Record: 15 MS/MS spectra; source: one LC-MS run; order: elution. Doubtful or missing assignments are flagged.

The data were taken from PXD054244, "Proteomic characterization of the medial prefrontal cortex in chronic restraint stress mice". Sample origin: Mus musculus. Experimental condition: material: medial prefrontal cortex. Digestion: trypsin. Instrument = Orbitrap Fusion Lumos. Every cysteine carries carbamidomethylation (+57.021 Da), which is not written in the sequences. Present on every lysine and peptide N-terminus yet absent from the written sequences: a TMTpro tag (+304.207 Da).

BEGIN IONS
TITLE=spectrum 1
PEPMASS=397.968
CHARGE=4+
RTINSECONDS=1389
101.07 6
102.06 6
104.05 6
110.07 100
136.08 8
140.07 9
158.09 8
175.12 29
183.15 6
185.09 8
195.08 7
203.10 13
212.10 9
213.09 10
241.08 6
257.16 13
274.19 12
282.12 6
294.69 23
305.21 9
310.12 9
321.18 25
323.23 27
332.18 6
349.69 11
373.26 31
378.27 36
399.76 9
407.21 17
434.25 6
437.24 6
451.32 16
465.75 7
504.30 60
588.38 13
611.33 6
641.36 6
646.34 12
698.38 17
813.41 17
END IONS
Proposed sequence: QETLDGHMVVR (high, 99%)
Modified residues: only the fixed ones; Calculated mass: 1587.8364 Da; Bonds covered: 7 of 10
Labelled peaks:
| m/z | ion |
|---|---|
| 110.07 | imm(H) |
| 504.30 | y4 |
| 373.26 | y3 |
| 175.12 | y1 |
| 321.18 | y5++ |
| 407.21 | y7++ |
| 813.41 | y7 |
| 698.38 | y6 |
| 257.16 | y2-NH3 |
| 274.19 | y2 |
| 646.34 | b3-NH3 |
| 349.69 | y6++ |
| 305.21 | tag ion |
| 310.12 | int DGH |
| 158.09 | y1-NH3 |
| 641.36 | y5 |
| 102.06 | imm(E) |
| 104.05 | imm(M) |
| 101.07 | imm(Q) |

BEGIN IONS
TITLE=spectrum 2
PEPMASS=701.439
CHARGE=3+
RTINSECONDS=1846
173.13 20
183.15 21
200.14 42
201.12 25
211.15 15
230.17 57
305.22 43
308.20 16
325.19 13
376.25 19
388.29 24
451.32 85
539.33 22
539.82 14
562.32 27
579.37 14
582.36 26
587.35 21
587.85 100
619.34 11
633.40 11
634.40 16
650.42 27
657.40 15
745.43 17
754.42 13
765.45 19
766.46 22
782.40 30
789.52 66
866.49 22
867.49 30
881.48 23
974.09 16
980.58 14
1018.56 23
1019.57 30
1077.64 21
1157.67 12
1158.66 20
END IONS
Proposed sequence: AADGYVKPQIK (fairly high, 90%)
Modified residues: only the fixed ones; Calculated mass: 2101.2717 Da; Bonds covered: 7 of 10
Labelled peaks:
| m/z | ion |
|---|---|
| 451.32 | y1 |
| 789.52 | y4 |
| 305.22 | tag ion |
| 782.40 | b5 |
| 562.32 | b3 |
| 881.48 | b6 |
| 376.25 | b1 |
| 657.40 | b7++ |
| 619.34 | b4 |

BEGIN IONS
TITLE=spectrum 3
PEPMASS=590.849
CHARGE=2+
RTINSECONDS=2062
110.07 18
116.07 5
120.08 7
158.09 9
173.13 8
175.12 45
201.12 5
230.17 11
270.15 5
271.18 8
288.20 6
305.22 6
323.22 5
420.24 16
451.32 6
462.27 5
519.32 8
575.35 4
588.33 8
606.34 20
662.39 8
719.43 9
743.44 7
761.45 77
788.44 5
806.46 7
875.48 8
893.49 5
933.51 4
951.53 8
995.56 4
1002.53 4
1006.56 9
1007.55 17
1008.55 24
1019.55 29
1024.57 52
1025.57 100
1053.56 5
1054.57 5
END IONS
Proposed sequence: DVSLSSLR (high, 99%)
Modified residues: only the fixed ones; Calculated mass: 1179.6784 Da; Bonds covered: 7 of 7
Labelled peaks:
| m/z | ion |
|---|---|
| 761.45 | y7 |
| 175.12 | y1 |
| 606.34 | b3 |
| 420.24 | b1 |
| 719.43 | b4 |
| 158.09 | y1-NH3 |
| 875.48 | b6-H2O |
| 519.32 | b2 |
| 271.18 | y2-NH3 |
| 662.39 | y6 |
| 588.33 | b3-H2O |
| 173.13 | int SL-CO |
| 743.44 | y7-H2O |
| 806.46 | b5 |
| 288.20 | y2 |
| 305.22 | tag ion |
| 462.27 | y4 |
| 893.49 | b6 |
| 201.12 | int SL |
| 575.35 | y5 |

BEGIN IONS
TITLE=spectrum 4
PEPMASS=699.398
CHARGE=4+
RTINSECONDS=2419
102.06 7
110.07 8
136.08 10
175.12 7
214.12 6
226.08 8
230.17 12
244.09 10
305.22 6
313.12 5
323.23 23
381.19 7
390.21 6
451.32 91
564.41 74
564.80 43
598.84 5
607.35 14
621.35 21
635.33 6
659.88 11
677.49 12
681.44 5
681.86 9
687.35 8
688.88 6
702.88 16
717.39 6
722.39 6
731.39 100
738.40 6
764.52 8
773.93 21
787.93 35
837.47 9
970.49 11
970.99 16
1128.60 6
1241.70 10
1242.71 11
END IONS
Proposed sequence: VGSHITGGDIYGIVNENSLIK (high, 99%)
Modified residues: only the fixed ones; Calculated mass: 2793.5522 Da; Bonds covered: 10 of 20
Labelled peaks:
| m/z | ion |
|---|---|
| 731.39 | b12++ |
| 451.32 | y1 |
| 564.41 | y2 |
| 564.80 | b9++ |
| 787.93 | b13++ |
| 621.35 | b10++ |
| 702.88 | b11++ |
| 677.49 | y3 |
| 244.09 | int NE |
| 136.08 | imm(Y) |
| 837.47 | b14++ |
| 110.07 | imm(H) |
| 226.08 | int NE-H2O |
| 764.52 | y4 |
| 102.06 | imm(E) |
| 214.12 | int VN |
| 305.22 | tag ion |
| 1128.60 | b9 |
| 722.39 | b12-H2O++ |

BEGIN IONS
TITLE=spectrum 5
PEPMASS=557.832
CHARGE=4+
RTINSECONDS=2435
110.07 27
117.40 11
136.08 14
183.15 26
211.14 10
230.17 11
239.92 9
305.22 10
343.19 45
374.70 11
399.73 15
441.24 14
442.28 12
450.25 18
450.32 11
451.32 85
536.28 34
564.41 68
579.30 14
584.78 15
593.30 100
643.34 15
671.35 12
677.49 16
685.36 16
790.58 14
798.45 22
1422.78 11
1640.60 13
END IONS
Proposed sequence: HNELTGDNVGPLILK (high, 99%)
Modified residues: only the fixed ones; Calculated mass: 2227.2822 Da; Bonds covered: 11 of 14
Labelled peaks:
| m/z | ion |
|---|---|
| 593.30 | b8++ |
| 451.32 | y1 |
| 564.41 | y2 |
| 343.19 | b3++ |
| 536.28 | b7++ |
| 110.07 | imm(H) |
| 183.15 | int PL-CO |
| 798.45 | b4 |
| 450.25 | b5++ |
| 677.49 | y3 |
| 685.36 | b3 |
| 399.73 | b4++ |
| 584.78 | b8-NH3++ |
| 790.58 | y4 |
| 441.24 | b5-H2O++ |
| 671.35 | b10++ |
| 442.28 | b1 |
| 211.14 | int PL |
| 305.22 | tag ion |

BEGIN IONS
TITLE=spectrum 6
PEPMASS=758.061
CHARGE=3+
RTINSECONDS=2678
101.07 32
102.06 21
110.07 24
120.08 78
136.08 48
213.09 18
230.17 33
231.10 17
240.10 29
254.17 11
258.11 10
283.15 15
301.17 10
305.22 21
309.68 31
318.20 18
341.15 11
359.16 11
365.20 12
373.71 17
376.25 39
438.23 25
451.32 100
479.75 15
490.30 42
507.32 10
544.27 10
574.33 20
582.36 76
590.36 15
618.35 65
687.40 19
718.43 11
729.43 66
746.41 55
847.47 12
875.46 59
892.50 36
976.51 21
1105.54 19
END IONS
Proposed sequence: ANQQETEQFYFMK (high, 99%)
Modified residues: only the fixed ones; Calculated mass: 2271.1491 Da; Bonds covered: 11 of 12
Labelled peaks:
| m/z | ion |
|---|---|
| 451.32 | y1 |
| 120.08 | imm(F) |
| 582.36 | y2 |
| 729.43 | y3 |
| 618.35 | b3 |
| 875.46 | b5 |
| 746.41 | b4 |
| 136.08 | imm(Y) |
| 490.30 | b2 |
| 376.25 | b1 |
| 892.50 | y4 |
| 101.07 | imm(Q) |
| 240.10 | int QE-H2O |
| 438.23 | y4-NH3++ |
| 305.22 | tag ion |
| 102.06 | imm(E) |
| 976.51 | b6 |
| 1105.54 | b7 |
| 213.09 | int ET-H2O |
| 231.10 | int ET |
| 590.36 | a3 |
| 341.15 | int QET-H2O |
| 359.16 | int QET |
| 258.11 | int QE |

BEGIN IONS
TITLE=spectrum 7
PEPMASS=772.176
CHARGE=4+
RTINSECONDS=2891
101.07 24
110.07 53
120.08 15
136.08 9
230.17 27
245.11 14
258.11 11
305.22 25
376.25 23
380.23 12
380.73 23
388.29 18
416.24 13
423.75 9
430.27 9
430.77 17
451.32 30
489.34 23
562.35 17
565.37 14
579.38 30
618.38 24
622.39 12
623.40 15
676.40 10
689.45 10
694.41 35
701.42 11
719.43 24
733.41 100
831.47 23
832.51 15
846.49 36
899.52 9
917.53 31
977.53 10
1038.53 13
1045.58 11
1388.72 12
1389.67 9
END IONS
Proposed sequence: ALEDLAQELEKENYHDQK (high, 99%)
Modified residues: only the fixed ones; Calculated mass: 3084.6549 Da; Bonds covered: 11 of 17
Labelled peaks:
| m/z | ion |
|---|---|
| 733.41 | b4 |
| 110.07 | imm(H) |
| 846.49 | b5 |
| 694.41 | y3 |
| 917.53 | b6 |
| 579.38 | y2 |
| 451.32 | y1 |
| 305.22 | tag ion |
| 101.07 | imm(Q) |
| 618.38 | b3 |
| 376.25 | b1 |
| 489.34 | b2 |
| 831.47 | y4 |
| 562.35 | y2-NH3 |
| 416.24 | y4++ |
| 1045.58 | b7 |
| 258.11 | int QE |
| 676.40 | y3-H2O |
| 899.52 | b6-H2O |
| 136.08 | imm(Y) |

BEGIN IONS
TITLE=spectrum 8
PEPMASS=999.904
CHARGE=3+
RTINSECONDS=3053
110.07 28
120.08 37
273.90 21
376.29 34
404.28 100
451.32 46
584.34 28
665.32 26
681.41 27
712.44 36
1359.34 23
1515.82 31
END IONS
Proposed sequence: VPPGGLENVLTTPETVLTGHTEK (low, 60%)
Labelled peaks:
| m/z | ion |
|---|---|
| 404.28 | b1 |
| 451.32 | y1 |
| 712.44 | b5 |
| 376.29 | a1 |
| 1515.82 | y11 |
| 110.07 | imm(H) |
| 681.41 | y3 |

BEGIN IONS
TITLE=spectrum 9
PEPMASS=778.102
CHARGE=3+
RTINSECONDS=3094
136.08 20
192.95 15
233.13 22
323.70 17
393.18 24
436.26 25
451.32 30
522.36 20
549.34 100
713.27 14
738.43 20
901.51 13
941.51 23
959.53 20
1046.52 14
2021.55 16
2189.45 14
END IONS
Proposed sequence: MLPPESLVPYYTDAK (high, 99%)
Modified residues: only the fixed ones; Calculated mass: 2331.2682 Da; Bonds covered: 7 of 14
Labelled peaks:
| m/z | ion |
|---|---|
| 549.34 | b2 |
| 451.32 | y1 |
| 436.26 | b1 |
| 941.51 | b6-H2O |
| 959.53 | b6 |
| 136.08 | imm(Y) |
| 522.36 | y2 |
| 738.43 | y4 |
| 901.51 | y5 |

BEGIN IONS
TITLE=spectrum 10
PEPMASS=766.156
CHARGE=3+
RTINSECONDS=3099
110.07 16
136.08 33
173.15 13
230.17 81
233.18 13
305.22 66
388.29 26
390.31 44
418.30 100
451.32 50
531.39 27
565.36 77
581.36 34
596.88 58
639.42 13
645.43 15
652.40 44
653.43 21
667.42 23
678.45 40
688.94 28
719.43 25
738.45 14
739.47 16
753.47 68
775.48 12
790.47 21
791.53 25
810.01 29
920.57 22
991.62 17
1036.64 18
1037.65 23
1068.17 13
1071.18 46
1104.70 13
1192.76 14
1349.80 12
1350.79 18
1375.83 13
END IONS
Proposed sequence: LLNKDLAELINK (high, 99%)
Modified residues: only the fixed ones; Calculated mass: 2295.4348 Da; Bonds covered: 10 of 11
Labelled peaks:
| m/z | ion |
|---|---|
| 418.30 | b1 |
| 565.36 | y2 |
| 753.47 | b8++ |
| 305.22 | tag ion |
| 596.88 | b5++ |
| 451.32 | y1 |
| 390.31 | a1 |
| 678.45 | y3 |
| 810.01 | b9++ |
| 688.94 | b7++ |
| 531.39 | b2 |
| 791.53 | y4 |
| 920.57 | y5 |
| 653.43 | b6++ |
| 991.62 | y6 |
| 645.43 | b3 |
| 1192.76 | b5 |
| 1104.70 | y7 |

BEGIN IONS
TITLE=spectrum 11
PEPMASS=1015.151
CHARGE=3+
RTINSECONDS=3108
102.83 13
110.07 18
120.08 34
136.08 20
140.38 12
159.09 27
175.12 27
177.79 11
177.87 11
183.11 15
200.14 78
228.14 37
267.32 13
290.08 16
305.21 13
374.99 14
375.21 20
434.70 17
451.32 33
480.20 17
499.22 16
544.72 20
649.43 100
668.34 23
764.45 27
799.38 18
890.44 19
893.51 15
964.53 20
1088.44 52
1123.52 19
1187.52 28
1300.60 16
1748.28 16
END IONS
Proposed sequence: M[Oxidation]SEMCEVLVYDSWEAEDPTK (medium, 75%); alternatively MSEM[Oxidation]CEVLVYDSWEAEDPTK (very low, 10%)
Localization is not certain.
Labelled peaks, taking the likeliest candidate:
| m/z | ion |
|---|---|
| 649.43 | y3 |
| 1088.44 | b6 |
| 451.32 | y1 |
| 1187.52 | b7 |
| 764.45 | y4 |
| 159.09 | imm(W) |
| 668.34 | b3 |
| 964.53 | y6 |
| 136.08 | imm(Y) |
| 1123.52 | b7-CH4SO |
| 799.38 | b4 |
| 1300.60 | b8 |
| 290.08 | int CE |
| 893.51 | y5 |

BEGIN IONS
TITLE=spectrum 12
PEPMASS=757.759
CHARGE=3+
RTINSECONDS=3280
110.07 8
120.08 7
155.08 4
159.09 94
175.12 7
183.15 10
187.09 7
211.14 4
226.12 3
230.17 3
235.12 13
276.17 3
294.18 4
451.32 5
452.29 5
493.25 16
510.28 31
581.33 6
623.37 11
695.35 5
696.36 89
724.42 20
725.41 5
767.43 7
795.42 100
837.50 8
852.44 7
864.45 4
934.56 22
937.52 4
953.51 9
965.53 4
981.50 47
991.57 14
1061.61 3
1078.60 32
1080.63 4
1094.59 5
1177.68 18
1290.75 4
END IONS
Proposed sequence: FEDVWIVSGPLTLPHTR (high, 99%)
Modified residues: only the fixed ones; Calculated mass: 2270.2384 Da; Bonds covered: 15 of 16
Labelled peaks:
| m/z | ion |
|---|---|
| 795.42 | b4 |
| 159.09 | imm(W) |
| 696.36 | b3 |
| 981.50 | b5 |
| 1078.60 | y10 |
| 510.28 | y4 |
| 934.56 | y8 |
| 724.42 | y6 |
| 1177.68 | y11 |
| 493.25 | y4-NH3 |
| 991.57 | y9 |
| 235.12 | int PH |
| 623.37 | y5 |
| 183.15 | int PL-CO |
| 953.51 | a5 |
| 837.50 | y7 |
| 110.07 | imm(H) |
| 120.08 | imm(F) |
| 767.43 | a4 |
| 175.12 | y1 |
| 581.33 | b2 |
| 1094.59 | b6 |
| 452.29 | b1 |
| 1290.75 | y12 |
| 155.08 | int GP |
| 211.14 | int PL |
| 276.17 | y2 |

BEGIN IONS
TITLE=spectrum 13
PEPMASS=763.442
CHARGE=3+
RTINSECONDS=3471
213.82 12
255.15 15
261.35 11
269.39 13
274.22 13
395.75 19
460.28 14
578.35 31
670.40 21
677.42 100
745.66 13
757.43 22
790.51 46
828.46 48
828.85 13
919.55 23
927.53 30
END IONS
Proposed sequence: SSVVIEELSLVASPTLSPR (fairly high, 90%)
Modified residues: only the fixed ones; Calculated mass: 2287.2960 Da; Bonds covered: 8 of 18
Labelled peaks:
| m/z | ion |
|---|---|
| 677.42 | b4 |
| 828.46 | y8 |
| 790.51 | b5 |
| 578.35 | b3 |
| 927.53 | y9 |
| 919.55 | b6 |
| 757.43 | y7 |
| 670.40 | y6 |
| 255.15 | y2-NH3 |

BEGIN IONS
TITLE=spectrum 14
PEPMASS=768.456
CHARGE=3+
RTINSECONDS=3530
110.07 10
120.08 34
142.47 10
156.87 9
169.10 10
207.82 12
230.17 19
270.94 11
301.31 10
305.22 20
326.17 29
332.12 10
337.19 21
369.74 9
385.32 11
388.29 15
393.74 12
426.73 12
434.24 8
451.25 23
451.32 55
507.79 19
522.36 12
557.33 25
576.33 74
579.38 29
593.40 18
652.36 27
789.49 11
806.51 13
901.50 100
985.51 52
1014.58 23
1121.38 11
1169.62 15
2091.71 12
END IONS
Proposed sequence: VGDPLDLVALAEQVQK (fairly high, 90%)
Modified residues: only the fixed ones; Calculated mass: 2302.3393 Da; Bonds covered: 6 of 15
Labelled peaks:
| m/z | ion |
|---|---|
| 901.50 | b6 |
| 576.33 | b3 |
| 451.32 | y1 |
| 326.17 | int DPL |
| 579.38 | y2 |
| 1014.58 | b7 |
| 305.22 | tag ion |
| 806.51 | y4 |
| 789.49 | y4-NH3 |

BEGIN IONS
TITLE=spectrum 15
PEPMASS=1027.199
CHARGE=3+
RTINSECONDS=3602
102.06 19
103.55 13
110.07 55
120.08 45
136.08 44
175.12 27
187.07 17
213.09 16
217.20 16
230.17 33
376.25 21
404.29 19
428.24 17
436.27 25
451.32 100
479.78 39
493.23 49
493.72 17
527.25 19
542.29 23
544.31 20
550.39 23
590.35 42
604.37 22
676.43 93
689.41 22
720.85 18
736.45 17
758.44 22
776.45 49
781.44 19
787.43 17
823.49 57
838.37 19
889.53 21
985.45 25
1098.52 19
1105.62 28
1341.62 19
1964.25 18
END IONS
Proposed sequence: GCDSNFIENVLGYPDFASIPQK (fairly high, 90%)
Modified residues: only the fixed ones; Calculated mass: 3078.5618 Da; Bonds covered: 6 of 21
Labelled peaks:
| m/z | ion |
|---|---|
| 451.32 | y1 |
| 676.43 | y3 |
| 120.08 | imm(F) |
| 136.08 | imm(Y) |
| 985.45 | b6 |
| 838.37 | b5 |
| 1341.62 | b9 |
| 102.06 | imm(E) |
| 1098.52 | b7 |